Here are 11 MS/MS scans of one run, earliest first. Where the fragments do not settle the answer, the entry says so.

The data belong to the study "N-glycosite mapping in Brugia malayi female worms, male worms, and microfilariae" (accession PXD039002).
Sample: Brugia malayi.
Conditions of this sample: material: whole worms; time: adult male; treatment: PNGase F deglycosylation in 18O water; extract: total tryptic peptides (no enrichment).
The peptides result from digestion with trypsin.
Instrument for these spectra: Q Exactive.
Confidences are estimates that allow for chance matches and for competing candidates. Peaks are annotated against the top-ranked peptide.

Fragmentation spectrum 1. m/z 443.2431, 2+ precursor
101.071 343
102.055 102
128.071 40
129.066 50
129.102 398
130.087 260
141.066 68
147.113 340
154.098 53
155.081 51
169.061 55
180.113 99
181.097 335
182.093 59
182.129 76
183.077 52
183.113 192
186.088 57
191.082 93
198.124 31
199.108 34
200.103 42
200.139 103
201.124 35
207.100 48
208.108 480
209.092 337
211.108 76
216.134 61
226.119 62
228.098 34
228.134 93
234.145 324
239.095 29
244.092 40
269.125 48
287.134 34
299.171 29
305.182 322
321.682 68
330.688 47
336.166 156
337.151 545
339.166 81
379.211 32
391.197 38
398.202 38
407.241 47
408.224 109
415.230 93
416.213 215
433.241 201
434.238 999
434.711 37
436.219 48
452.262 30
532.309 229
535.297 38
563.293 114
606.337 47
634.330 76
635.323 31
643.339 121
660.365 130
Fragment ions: 101.071 -> a(1), 129.102 -> y(1)-H2O, 130.087 -> y(1)-NH3, 147.113 -> y(1), 198.124 -> a(2), 200.103 -> QA internal, 200.139 -> QV-CO internal, 208.108 -> b(2)-H2O, 209.092 -> b(2)-NH3, 216.134 -> y(2)-H2O, 226.119 -> b(2), 228.134 -> QV internal, 234.145 -> y(2), 269.125 -> QAS-H2O internal, 287.134 -> QAS internal, 299.171 -> VQA internal, 305.182 -> y(3), 321.682 -> y(6)-H2O 2+, 330.688 -> y(6) 2+, 336.166 -> b(3)-H2O, 337.151 -> b(3)-NH3, 379.211 -> y(7) 2+, 415.230 -> y(4)-H2O, 416.213 -> y(4)-NH3, 433.241 -> y(4), 434.238 -> p-H2O 2+, 436.219 -> b(4)-NH3, 532.309 -> y(5), 563.293 -> b(5)-H2O, 634.330 -> b(6)-H2O, 643.339 -> y(6)-NH3, 660.365 -> y(6)
Putative peptide: QPQVQASK - 0.99
PTMs: none | Calculated monoisotopic mass: 884.4716 Da | Precursor mass error: +0.1 ppm | Species: Brugia malayi

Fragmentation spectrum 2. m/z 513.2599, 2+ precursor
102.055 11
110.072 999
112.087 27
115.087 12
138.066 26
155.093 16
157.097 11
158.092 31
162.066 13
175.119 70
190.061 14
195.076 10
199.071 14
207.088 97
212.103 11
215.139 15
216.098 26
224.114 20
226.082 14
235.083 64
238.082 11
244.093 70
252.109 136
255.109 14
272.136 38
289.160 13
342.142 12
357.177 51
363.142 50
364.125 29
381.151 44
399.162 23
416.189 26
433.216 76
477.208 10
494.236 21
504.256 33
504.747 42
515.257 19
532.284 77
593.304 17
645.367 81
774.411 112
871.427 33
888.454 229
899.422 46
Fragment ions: 102.055 -> E immonium, 110.072 -> H immonium, 112.087 -> R-NH3 immonium, 157.097 -> VG internal, 158.092 -> y(1)-NH3, 175.119 -> y(1), 216.098 -> NE-CO internal, 224.114 -> a(2), 226.082 -> NE-H2O internal, 235.083 -> b(2)-NH3, 244.093 -> NE internal, 252.109 -> b(2), 272.136 -> y(2)-NH3, 289.160 -> y(2), 357.177 -> NEL internal, 363.142 -> b(3)-H2O, 364.125 -> b(3)-NH3, 381.151 -> b(3), 416.189 -> y(4)-NH3, 433.216 -> y(4), 477.208 -> b(4)-NH3, 494.236 -> b(4), 504.256 -> p-H2O 2+, 504.747 -> p-NH3 2+, 515.257 -> y(5)-NH3, 532.284 -> y(5), 593.304 -> b(5), 645.367 -> y(6), 774.411 -> y(7), 871.427 -> y(8)-NH3, 888.454 -> y(8)
Putative peptide: HNELVGSNR - 0.99
PTMs: none | Calculated monoisotopic mass: 1024.5050 Da | Precursor mass error: +0.2 ppm | Species: Brugia malayi

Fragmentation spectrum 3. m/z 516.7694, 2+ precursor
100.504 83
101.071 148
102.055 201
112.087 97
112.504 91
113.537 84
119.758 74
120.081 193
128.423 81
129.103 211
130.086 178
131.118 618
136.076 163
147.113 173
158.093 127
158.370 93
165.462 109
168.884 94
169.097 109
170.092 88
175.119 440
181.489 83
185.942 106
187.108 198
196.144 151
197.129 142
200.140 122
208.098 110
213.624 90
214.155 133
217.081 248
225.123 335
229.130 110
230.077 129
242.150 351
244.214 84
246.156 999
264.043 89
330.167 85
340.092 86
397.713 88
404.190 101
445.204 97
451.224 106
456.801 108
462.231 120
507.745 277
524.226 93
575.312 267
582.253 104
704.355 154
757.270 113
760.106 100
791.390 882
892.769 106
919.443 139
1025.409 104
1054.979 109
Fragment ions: 101.071 -> Q immonium, 102.055 -> E immonium, 112.087 -> R-NH3 immonium, 158.093 -> y(1)-NH3, 175.119 -> y(1), 214.155 -> a(2), 217.081 -> SE internal, 225.123 -> b(2)-NH3, 229.130 -> y(2)-NH3, 242.150 -> b(2), 246.156 -> y(2), 330.167 -> SEL internal, 445.204 -> y(4)-NH3, 451.224 -> y(8)-H2O 2+, 462.231 -> y(4), 575.312 -> y(5), 704.355 -> y(6), 791.390 -> y(7), 919.443 -> y(8)
Putative peptide: LQSELTDAR - 0.99
PTMs: none | Calculated monoisotopic mass: 1031.5247 Da | Precursor mass error: -0.5 ppm | Species: Brugia malayi

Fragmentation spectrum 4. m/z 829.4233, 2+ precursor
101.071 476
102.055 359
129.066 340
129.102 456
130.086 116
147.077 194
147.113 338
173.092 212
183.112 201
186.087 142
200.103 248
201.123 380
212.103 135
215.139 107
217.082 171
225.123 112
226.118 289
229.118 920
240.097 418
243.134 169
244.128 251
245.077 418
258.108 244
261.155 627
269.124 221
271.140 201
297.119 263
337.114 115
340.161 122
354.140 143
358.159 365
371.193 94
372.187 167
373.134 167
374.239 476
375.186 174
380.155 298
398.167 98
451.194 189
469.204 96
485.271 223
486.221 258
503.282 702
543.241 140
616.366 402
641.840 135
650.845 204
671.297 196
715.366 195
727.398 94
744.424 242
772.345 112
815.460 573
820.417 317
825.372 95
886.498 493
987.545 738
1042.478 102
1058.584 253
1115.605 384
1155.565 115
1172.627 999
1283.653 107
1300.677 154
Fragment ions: 101.071 -> Q immonium, 102.055 -> E immonium, 129.066 -> GA internal, 129.102 -> y(1)-H2O, 130.086 -> y(1)-NH3, 147.113 -> y(1), 173.092 -> AT internal, 186.087 -> QG internal, 200.103 -> AQ internal, 201.123 -> a(2), 215.139 -> IE-CO internal, 217.082 -> DE-CO internal, 225.123 -> IE-H2O internal, 229.118 -> b(2), 240.097 -> EQ-H2O internal, 243.134 -> IE internal, 244.128 -> y(2)-NH3, 245.077 -> DE internal, 258.108 -> EQ internal, 261.155 -> y(2), 271.140 -> AAQ internal, 358.159 -> b(3), 371.193 -> QIE internal, 372.187 -> TAAQ internal, 373.134 -> DEQ internal, 374.239 -> y(3), 485.271 -> y(4)-H2O, 486.221 -> b(4), 503.282 -> y(4), 543.241 -> b(5), 616.366 -> y(5), 641.840 -> y(13)-H2O 2+, 650.845 -> y(13) 2+, 671.297 -> b(7), 715.366 -> y(14) 2+, 727.398 -> y(6)-NH3, 744.424 -> y(6), 772.345 -> b(8), 815.460 -> y(7), 820.417 -> p-H2O 2+, 825.372 -> b(9)-H2O, 886.498 -> y(8), 987.545 -> y(9), 1042.478 -> b(11), 1058.584 -> y(10), 1115.605 -> y(11), 1155.565 -> b(12), 1172.627 -> y(12), 1283.653 -> y(13)-NH3, 1300.677 -> y(13)
Putative peptide: LDEQGGATAAQIEINK - 0.50; LDEQGGATAAQIELNK - 0.50

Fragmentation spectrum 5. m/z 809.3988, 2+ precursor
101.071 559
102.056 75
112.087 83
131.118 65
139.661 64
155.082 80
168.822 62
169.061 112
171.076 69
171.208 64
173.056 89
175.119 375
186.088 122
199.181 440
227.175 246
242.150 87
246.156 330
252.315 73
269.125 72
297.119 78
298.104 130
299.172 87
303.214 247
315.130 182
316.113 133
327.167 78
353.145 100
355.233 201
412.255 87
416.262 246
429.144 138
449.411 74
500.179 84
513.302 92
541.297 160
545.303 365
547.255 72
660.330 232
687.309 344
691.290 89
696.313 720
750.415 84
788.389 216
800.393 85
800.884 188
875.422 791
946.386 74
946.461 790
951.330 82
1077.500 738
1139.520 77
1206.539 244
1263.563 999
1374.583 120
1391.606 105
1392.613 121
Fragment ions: 101.071 -> Q immonium, 102.056 -> E immonium, 112.087 -> R-NH3 immonium, 175.119 -> y(1), 186.088 -> QG internal, 199.181 -> a(2), 227.175 -> b(2), 242.150 -> LQ internal, 246.156 -> y(2), 297.119 -> QGE-H2O internal, 298.104 -> DEA-H2O internal, 299.172 -> LQG internal, 315.130 -> QGE internal, 316.113 -> DEA internal, 355.233 -> b(3), 412.255 -> b(4), 416.262 -> y(4), 513.302 -> a(5), 541.297 -> b(5), 545.303 -> y(5), 660.330 -> y(6), 687.309 -> y(13)-H2O 2+, 696.313 -> y(13) 2+, 788.389 -> y(7), 800.393 -> p-H2O 2+, 800.884 -> p-NH3 2+, 875.422 -> y(8), 946.461 -> y(9), 1077.500 -> y(10), 1206.539 -> y(11), 1263.563 -> y(12), 1374.583 -> y(13)-NH3
Putative peptide: LLQGEMASQDEAVAR - 0.99
PTMs: none | Calculated monoisotopic mass: 1616.7828 Da | Precursor mass error: +0.1 ppm | Species: Brugia malayi

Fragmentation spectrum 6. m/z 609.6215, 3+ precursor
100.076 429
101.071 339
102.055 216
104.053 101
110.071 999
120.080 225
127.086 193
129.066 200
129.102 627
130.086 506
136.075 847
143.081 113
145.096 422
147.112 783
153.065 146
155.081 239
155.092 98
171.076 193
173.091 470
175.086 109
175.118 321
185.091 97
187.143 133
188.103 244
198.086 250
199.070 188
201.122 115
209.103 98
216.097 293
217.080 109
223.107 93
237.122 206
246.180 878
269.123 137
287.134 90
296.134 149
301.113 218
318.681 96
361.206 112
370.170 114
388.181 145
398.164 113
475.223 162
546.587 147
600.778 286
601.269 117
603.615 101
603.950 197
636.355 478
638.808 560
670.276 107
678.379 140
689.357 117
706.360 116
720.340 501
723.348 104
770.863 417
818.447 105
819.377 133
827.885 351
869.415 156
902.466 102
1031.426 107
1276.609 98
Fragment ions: 102.055 -> E immonium, 110.071 -> H immonium, 120.080 -> F immonium, 129.102 -> y(1)-H2O, 130.086 -> y(1)-NH3, 136.075 -> Y immonium, 145.096 -> a(2), 147.112 -> y(1), 155.081 -> b(2)-H2O, 173.091 -> b(2), 188.103 -> TN-CO internal, 198.086 -> TN-H2O internal, 199.070 -> SE-H2O internal, 209.103 -> HA internal, 216.097 -> TN internal, 217.080 -> SE internal, 246.180 -> y(2), 269.123 -> b(3)-H2O, 287.134 -> b(3), 296.134 -> SHA internal, 361.206 -> y(3), 370.170 -> b(4)-H2O, 388.181 -> b(4), 603.615 -> p-H2O 3+, 603.950 -> p-NH3 3+, 638.808 -> y(12) 2+, 678.379 -> y(6), 720.340 -> y(13) 2+, 770.863 -> y(14) 2+, 819.377 -> y(15)-NH3 2+, 827.885 -> y(15) 2+, 902.466 -> y(8), 1276.609 -> y(12)
Putative peptide: ATNTYGTSESHAFVDVK - 0.99
PTMs: none | Calculated monoisotopic mass: 1825.8483 Da | Precursor mass error: -3.1 ppm

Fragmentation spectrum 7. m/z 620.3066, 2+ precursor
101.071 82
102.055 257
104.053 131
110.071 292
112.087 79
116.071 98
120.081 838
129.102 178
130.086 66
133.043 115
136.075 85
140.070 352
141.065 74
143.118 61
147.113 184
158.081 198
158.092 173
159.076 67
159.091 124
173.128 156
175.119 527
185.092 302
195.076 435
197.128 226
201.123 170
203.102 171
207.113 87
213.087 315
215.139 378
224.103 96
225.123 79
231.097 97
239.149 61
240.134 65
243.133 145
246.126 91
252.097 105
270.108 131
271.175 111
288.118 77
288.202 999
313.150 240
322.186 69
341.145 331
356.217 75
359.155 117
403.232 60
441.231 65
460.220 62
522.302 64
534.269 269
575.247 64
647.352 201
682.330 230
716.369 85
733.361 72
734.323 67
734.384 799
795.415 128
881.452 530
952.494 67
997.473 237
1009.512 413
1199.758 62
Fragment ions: 102.055 -> a(1), 104.053 -> M immonium, 112.087 -> R-NH3 immonium, 120.081 -> F immonium, 141.065 -> TG-H2O internal, 158.092 -> y(1)-NH3, 159.076 -> TG internal, 173.128 -> SL-CO internal, 175.119 -> y(1), 201.123 -> SL internal, 203.102 -> a(2), 213.087 -> b(2)-H2O, 231.097 -> b(2), 270.108 -> b(3)-H2O, 271.175 -> y(2)-NH3, 288.118 -> b(3), 288.202 -> y(2), 341.145 -> b(4)-H2O, 359.155 -> b(4), 403.232 -> y(3), 441.231 -> y(7) 2+, 534.269 -> y(4), 575.247 -> b(6)-H2O, 647.352 -> y(5), 716.369 -> y(6)-H2O, 734.384 -> y(6), 881.452 -> y(7), 952.494 -> y(8), 1009.512 -> y(9)
Putative peptide: ETGAFSLMDLR - 0.99
PTMs: none | Calculated monoisotopic mass: 1238.5965 Da | Precursor mass error: +1.7 ppm | Species: Brugia malayi

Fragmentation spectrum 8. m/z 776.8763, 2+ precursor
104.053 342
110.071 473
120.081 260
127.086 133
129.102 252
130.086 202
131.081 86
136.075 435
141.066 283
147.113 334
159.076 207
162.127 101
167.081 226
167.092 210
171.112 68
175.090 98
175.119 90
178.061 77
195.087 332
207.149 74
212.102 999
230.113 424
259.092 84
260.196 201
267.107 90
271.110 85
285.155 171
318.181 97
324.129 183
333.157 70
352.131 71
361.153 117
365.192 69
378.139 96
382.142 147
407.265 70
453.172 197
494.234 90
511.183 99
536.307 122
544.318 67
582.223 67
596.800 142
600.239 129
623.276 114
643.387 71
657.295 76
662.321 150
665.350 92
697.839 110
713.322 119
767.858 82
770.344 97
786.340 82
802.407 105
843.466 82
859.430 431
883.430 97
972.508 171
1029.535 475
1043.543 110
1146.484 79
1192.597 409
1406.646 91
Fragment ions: 104.053 -> M immonium, 110.071 -> H immonium, 120.081 -> F immonium, 129.102 -> y(1)-H2O, 130.086 -> y(1)-NH3, 131.081 -> a(2), 136.075 -> Y immonium, 141.066 -> b(2)-H2O, 147.113 -> y(1), 159.076 -> b(2), 167.092 -> GH-CO internal, 171.112 -> GI internal, 195.087 -> GH internal, 212.102 -> b(3)-H2O, 230.113 -> b(3), 259.092 -> EE internal, 260.196 -> y(2), 267.107 -> HE internal, 324.129 -> GHE internal, 333.157 -> a(4), 352.131 -> MYG internal, 361.153 -> b(4), 365.192 -> GIGH internal, 407.265 -> y(3), 453.172 -> GHEE internal, 536.307 -> y(4), 596.800 -> y(10) 2+, 662.321 -> y(11) 2+, 665.350 -> y(5), 697.839 -> y(12) 2+, 802.407 -> y(6), 859.430 -> y(7), 972.508 -> y(8), 1029.535 -> y(9), 1146.484 -> b(11), 1192.597 -> y(10), 1406.646 -> b(13)
Putative peptide: ASAMYGIGHEEFLK - 0.99
PTMs: none | Calculated monoisotopic mass: 1551.7392 Da | Precursor mass error: -0.7 ppm

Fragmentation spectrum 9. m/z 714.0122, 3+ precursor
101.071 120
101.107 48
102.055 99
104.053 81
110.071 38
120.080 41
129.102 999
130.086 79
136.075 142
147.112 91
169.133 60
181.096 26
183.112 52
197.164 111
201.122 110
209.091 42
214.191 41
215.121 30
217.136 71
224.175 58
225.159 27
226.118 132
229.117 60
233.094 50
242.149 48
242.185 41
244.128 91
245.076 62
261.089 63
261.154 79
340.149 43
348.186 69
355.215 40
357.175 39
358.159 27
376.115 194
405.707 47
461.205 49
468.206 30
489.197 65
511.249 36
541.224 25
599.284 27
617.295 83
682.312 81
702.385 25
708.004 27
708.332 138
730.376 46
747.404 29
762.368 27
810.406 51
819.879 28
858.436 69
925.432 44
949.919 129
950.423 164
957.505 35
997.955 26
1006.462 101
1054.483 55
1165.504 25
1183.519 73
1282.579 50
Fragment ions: 101.071 -> Q immonium, 101.107 -> a(1), 102.055 -> E immonium, 104.053 -> M immonium, 129.102 -> y(1)-H2O, 130.086 -> y(1)-NH3, 136.075 -> Y immonium, 147.112 -> y(1), 201.122 -> DL-CO internal, 214.191 -> a(2), 224.175 -> b(2)-H2O, 225.159 -> b(2)-NH3, 229.117 -> DL internal, 233.094 -> ME-CO internal, 242.149 -> LQ internal, 242.185 -> b(2), 244.128 -> y(2)-NH3, 245.076 -> ED internal, 261.089 -> ME internal, 261.154 -> y(2), 340.149 -> EDL-H2O internal, 348.186 -> y(3), 355.215 -> b(3)-H2O, 357.175 -> b(6)-NH3 2+, 358.159 -> EDL internal, 376.115 -> MED internal, 405.707 -> y(7) 2+, 489.197 -> LMED internal, 511.249 -> y(4), 599.284 -> b(5)-H2O, 617.295 -> b(5), 682.312 -> y(6), 702.385 -> a(6), 708.004 -> p-H2O 3+, 708.332 -> p-NH3 3+, 730.376 -> b(6), 762.368 -> y(13) 2+, 810.406 -> y(7), 819.879 -> y(14) 2+, 858.436 -> b(7), 925.432 -> y(8), 949.919 -> y(16) 2+, 950.423 -> y(16) 2+ isotope, 957.505 -> b(8), 997.955 -> y(17)-NH3 2+, 1006.462 -> y(17) 2+, 1054.483 -> y(9), 1165.504 -> y(10)-H2O, 1183.519 -> y(10), 1282.579 -> y(11)
Putative peptide: KLMEDLQVEEDKGNYSNK - 0.99
PTMs: none | Calculated monoisotopic mass: 2139.0154 Da | Precursor mass error: -0.3 ppm | Species: Brugia malayi

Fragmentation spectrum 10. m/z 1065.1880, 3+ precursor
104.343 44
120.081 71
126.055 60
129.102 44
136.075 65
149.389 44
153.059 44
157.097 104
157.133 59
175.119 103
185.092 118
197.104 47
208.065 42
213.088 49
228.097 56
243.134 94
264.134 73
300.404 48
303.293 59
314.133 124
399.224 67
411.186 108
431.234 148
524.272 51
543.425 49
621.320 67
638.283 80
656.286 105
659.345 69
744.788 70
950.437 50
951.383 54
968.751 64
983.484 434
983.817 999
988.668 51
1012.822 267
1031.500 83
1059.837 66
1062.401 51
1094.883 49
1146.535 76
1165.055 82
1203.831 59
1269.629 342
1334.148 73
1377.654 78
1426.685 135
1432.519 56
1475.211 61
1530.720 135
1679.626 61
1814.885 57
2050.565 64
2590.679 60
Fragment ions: 175.119 -> y(1), 228.097 -> b(3)-H2O, 314.133 -> PSE internal, 411.186 -> PPSE internal, 431.234 -> y(3), 524.272 -> PSEPL internal, 621.320 -> PPSEPL internal, 656.286 -> b(7), 659.345 -> y(5), 983.484 -> y(26) 3+, 983.817 -> y(26) 3+ isotope, 1031.500 -> y(8), 1146.535 -> y(9), 1269.629 -> y(22) 2+, 1334.148 -> y(23) 2+, 1377.654 -> y(24) 2+, 1530.720 -> y(13)
Putative peptide: SASPPSEPLPSEIEEIAAIEDDKELDQQR - 0.90
PTMs: none | Calculated monoisotopic mass: 3192.5310 Da | Precursor mass error: +3.5 ppm | Species: Brugia malayi

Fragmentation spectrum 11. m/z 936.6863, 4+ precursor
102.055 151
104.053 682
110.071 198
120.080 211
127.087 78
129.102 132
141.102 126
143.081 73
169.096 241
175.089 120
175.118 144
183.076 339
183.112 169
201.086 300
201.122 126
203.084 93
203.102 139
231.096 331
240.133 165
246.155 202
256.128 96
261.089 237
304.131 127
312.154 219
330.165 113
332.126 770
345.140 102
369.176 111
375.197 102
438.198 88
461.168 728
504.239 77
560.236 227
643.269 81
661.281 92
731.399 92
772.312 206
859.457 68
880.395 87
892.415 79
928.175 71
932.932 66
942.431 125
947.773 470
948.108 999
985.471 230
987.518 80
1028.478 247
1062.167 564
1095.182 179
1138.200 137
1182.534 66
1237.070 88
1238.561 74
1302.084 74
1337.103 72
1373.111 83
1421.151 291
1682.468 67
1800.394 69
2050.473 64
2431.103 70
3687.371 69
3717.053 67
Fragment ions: 102.055 -> a(1), 104.053 -> M immonium, 110.071 -> H immonium, 141.102 -> PA-CO internal, 143.081 -> AA internal, 169.096 -> PA internal, 175.089 -> AM-CO internal, 175.118 -> y(1), 183.076 -> b(2)-H2O, 183.112 -> VT-H2O internal, 201.086 -> b(2), 201.122 -> VT internal, 203.084 -> AM internal, 203.102 -> TE-CO internal, 231.096 -> TE internal, 240.133 -> PAA internal, 246.155 -> y(2), 261.089 -> ME internal, 304.131 -> a(3), 312.154 -> EVT-H2O internal, 330.165 -> EVT internal, 332.126 -> b(3), 345.140 -> SEQ internal, 369.176 -> PAAE internal, 375.197 -> y(3), 461.168 -> b(4), 504.239 -> y(4), 560.236 -> b(5), 643.269 -> b(6)-H2O, 661.281 -> b(6), 731.399 -> y(6), 772.312 -> b(7)-H2O, 859.457 -> y(7), 947.773 -> y(24) 3+, 948.108 -> y(24) 3+ isotope, 985.471 -> y(25) 3+, 987.518 -> y(8), 1028.478 -> y(26) 3+, 1062.167 -> y(27) 3+, 1095.182 -> y(28) 3+, 1138.200 -> y(29) 3+, 1237.070 -> y(20) 2+, 1337.103 -> y(22) 2+, 1421.151 -> y(24) 2+
Putative peptide: (ac)-SAMEVTEIPAAESEQMKEQVEEMHQQKVEEAR - 0.99
PTMs: acetylation on the N-terminus | Calculated monoisotopic mass: 3742.7124 Da | Precursor mass error: +1.0 ppm | Species: Brugia malayi